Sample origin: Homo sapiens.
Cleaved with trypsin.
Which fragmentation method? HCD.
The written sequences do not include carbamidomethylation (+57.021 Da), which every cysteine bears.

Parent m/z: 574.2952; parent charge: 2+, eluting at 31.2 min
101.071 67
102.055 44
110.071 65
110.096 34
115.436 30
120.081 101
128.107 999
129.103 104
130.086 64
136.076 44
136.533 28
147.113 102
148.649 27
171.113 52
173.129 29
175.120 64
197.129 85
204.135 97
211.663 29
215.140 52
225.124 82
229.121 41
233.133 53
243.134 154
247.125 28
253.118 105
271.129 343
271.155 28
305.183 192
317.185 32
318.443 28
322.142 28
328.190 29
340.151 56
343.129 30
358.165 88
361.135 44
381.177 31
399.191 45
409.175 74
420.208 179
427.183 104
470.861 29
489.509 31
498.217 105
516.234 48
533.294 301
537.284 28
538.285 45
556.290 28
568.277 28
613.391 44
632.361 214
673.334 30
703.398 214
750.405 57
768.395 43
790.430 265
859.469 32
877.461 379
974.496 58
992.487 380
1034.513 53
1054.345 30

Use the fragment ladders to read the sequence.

At charge 2+, a precursor m/z of 574.2952 gives a neutral mass of 1146.576 Da.

y series, read from the C-terminus, beginning at water plus a proton (19.018):
y1 147.113: +128.095 = K
y2 204.135: +57.022 = G
y3 305.183: +101.048 = T
y4 420.208: +115.025 = D
y5 533.294: +113.086 = L/I
y6 632.361: +99.067 = V
y7 703.398: +71.037 = A
y8 790.430: +87.032 = S
y9 877.461: +87.031 = S
y10 992.487: +115.026 = D
The whole peptide (MH+) lies 155.10 above the last y ion, matching L/I with the terminal +42.01

b series, reading in from the N-terminus, initial value a proton (1.007):
b? 271.129: +270.122 = residues left unassigned
b? 358.165: +87.036 = S
b? 516.234: +158.069 = possibly A + S, or G + T

The matched peptide reads [Acetyl]-LDSSAVLDTGK and has a calculated mass of 1146.577 Da. The mass differences alone cannot distinguish L from I.

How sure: near certain
Assigned peaks: 128.107 a1+; 992.487 y10+; 877.461 y9+; 271.129 b2+; 533.294 y5+; 790.430 y8+; 703.398 y7+; 632.361 y6+; 305.183 y3+; 420.208 y4+; 243.134 a2+; 253.118 b2-H2O+; 498.217 b5-H2O+; 427.183 b4-H2O+; 129.103 y1-H2O+; 147.113 y1+; 204.135 y2+; 358.165 b3+; 130.086 y1-NH3+; 340.151 b3-H2O+; 171.113 internal AV; 516.234 b5+; 361.135 internal DSSA; 229.121 internal LD